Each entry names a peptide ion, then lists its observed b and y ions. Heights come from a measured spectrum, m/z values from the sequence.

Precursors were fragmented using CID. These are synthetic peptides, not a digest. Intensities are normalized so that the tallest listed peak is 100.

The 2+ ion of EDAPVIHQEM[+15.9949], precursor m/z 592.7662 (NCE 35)
	245.077 : 7 b2
	295.096 : 4 y2
	316.114 : 8 b3
	337.152 : 1 y5++
	381.693 : 1 b7++
	386.687 : 1 y6++
	413.167 : 2 b4
	423.154 : 4 y3
	435.213 : 100 y7++
	470.731 : 35 y8++
	510.243 : 7 b9++
	512.235 : 8 b5
	528.245 : 5 y9++
	560.213 : 66 y4
	625.319 : 11 b6
	673.297 : 43 y5
	762.378 : 3 b7
	772.366 : 8 y6
	869.419 : 48 y7
	890.437 : 3 b8
	940.456 : 7 y8
	1019.479 : 10 b9

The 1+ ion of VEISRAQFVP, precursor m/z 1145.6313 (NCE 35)
	490.266 : 2 y4
	585.336 : 9 b5
	656.373 : 5 b6
	717.404 : 5 y6
	784.431 : 6 b7
	804.436 : 3 y7
	917.520 : 58 y8
	931.500 : 23 b8
	1030.568 : 100 b9
	1046.563 : 2 y9

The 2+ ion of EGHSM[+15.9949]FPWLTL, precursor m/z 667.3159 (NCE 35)
	233.150 : 13 y2
	346.234 : 3 y3
	532.313 : 3 y4
	551.245 : 39 b9++
	558.198 : 3 b5
	574.284 : 2 y9++
	601.769 : 100 b10++
	629.366 : 15 y5
	705.266 : 12 b6
	776.434 : 3 y6
	802.319 : 1 b7
	988.398 : 9 b8
	1101.482 : 39 b9

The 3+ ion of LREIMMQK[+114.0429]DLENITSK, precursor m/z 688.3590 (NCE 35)
	234.145 : 9 y2
	270.192 : 6 b2
	322.183 : 1 b5++
	335.193 : 27 y3
	387.704 : 2 b6++
	399.235 : 6 b3
	402.727 : 4 y7++
	448.277 : 11 y4
	451.733 : 1 b7++
	460.240 : 1 y8++
	512.319 : 38 b4
	562.320 : 31 y5
	572.802 : 25 b8++
	581.309 : 36 y9++
	630.315 : 37 b9++
	643.360 : 77 b5
	645.338 : 35 y10++
	691.362 : 1 y6
	710.859 : 27 y11++
	751.379 : 9 b11++
	774.400 : 54 b6
	776.379 : 25 y12++
	804.446 : 49 y7
	808.400 : 16 b12++
	832.921 : 4 y13++
	864.942 : 23 b13++
	897.442 : 14 y14++
	902.459 : 72 b7
	915.466 : 33 b14++
	919.473 : 100 y8
	958.982 : 12 b15++
	975.493 : 4 y15++
	1144.597 : 5 b8
	1161.611 : 14 y9
	1289.670 : 4 y10

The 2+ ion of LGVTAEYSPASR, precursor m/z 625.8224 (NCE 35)
	262.151 : 3 y2
	270.181 : 8 b3
	333.188 : 2 y3
	340.672 : 2 y6++
	371.229 : 14 b4
	405.193 : 2 y7++
	430.241 : 68 y4
	440.712 : 1 y8++
	442.266 : 26 b5
	491.235 : 9 y9++
	517.273 : 86 y5
	540.770 : 19 y10++
	569.280 : 6 y11++
	571.309 : 36 b6
	680.336 : 100 y6
	734.372 : 36 b7
	809.379 : 95 y7
	821.404 : 19 b8
	880.416 : 59 y8
	918.457 : 3 b9
	981.464 : 54 y9
	989.494 : 4 b10
	1076.526 : 4 b11
	1080.532 : 2 y10
	1137.553 : 3 y11

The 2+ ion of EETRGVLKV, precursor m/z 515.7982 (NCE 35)
	229.670 : 3 y4++
	246.181 : 14 y2
	258.181 : 1 y5++
	259.092 : 1 b2
	336.669 : 2 b6++
	359.265 : 8 y3
	360.140 : 2 b3
	386.756 : 32 y7++
	393.211 : 1 b7++
	451.277 : 11 y8++
	457.259 : 26 b8++
	458.334 : 19 y4
	573.263 : 1 b5
	671.456 : 3 y6
	672.331 : 26 b6
	772.504 : 6 y7
	785.415 : 100 b7
	913.510 : 10 b8

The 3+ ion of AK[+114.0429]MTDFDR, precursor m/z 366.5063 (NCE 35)
	157.595 : 3 b2++
	175.119 : 9 y1
	219.111 : 50 y3++
	223.115 : 5 b3++
	273.639 : 20 b4++
	276.624 : 19 y4++
	290.146 : 44 y2
	314.182 : 32 b2
	327.148 : 25 y5++
	331.152 : 100 b5++
	392.668 : 35 y6++
	404.687 : 15 b6++
	437.214 : 90 y3
	445.223 : 27 b3
	462.200 : 4 b7++
	513.737 : 4 y7++
	546.270 : 10 b4
	552.241 : 50 y4
	653.289 : 13 y5
	661.297 : 22 b5

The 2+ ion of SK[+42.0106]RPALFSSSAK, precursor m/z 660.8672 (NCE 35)
	218.150 : 13 y2
	258.145 : 15 b2
	305.182 : 24 y3
	313.661 : 3 y6++
	348.214 : 4 b6++
	370.203 : 2 y7++
	392.214 : 20 y4
	414.246 : 57 b3
	421.748 : 11 b7++
	454.248 : 6 y9++
	465.264 : 24 b8++
	479.246 : 32 y5
	508.780 : 13 b9++
	511.299 : 5 b4
	532.298 : 24 y10++
	552.296 : 18 b10++
	582.336 : 31 b5
	587.814 : 12 b11++
	617.351 : 27 y11++
	626.314 : 56 y6
	695.420 : 58 b6
	739.398 : 15 y7
	810.436 : 6 y8
	842.488 : 55 b7
	907.488 : 100 y9
	929.520 : 37 b8
	1016.552 : 27 b9
	1063.589 : 6 y10
	1103.584 : 37 b10
	1174.621 : 84 b11

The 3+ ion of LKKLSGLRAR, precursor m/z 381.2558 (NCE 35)
	175.119 : 3 y1
	201.632 : 2 y3++
	242.186 : 7 b2
	286.685 : 3 y5++
	330.201 : 7 y6++
	370.281 : 8 b3
	370.755 : 2 b7++
	386.743 : 5 y7++
	448.806 : 1 b8++
	450.791 : 100 y8++
	483.365 : 2 b4
	484.324 : 2 b9++
	514.838 : 15 y9++
	515.341 : 12 y4